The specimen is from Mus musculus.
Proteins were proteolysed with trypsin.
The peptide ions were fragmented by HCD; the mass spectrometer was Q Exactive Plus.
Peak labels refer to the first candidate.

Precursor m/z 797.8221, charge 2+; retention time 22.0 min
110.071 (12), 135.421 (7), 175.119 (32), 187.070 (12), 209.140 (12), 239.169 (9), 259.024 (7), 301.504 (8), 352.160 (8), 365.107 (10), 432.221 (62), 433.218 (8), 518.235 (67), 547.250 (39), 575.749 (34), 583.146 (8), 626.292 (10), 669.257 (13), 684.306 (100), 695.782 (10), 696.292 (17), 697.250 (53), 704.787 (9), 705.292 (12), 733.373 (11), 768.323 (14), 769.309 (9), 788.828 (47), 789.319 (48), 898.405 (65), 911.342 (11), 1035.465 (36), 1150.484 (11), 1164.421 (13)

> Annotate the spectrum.
y1+: 175.119
y3+: 432.221
y4+: 547.250
y5+: 684.306
y7+: 898.405
y8+: 1035.465
y8++: 518.235
y9+: 1150.484
y9++: 575.749
y11++: 704.787
y12++: 769.309
b2+: 187.070
b6+: 697.250
b8+: 911.342
y11-H2O++: 695.782
precursor-H2O++: 788.828
precursor-NH3++: 789.319
int(DHV): 352.160
imm(H): 110.071
y11++ isotope: 705.292

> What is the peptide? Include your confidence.
* GEEEDHVDHDQER | almost certain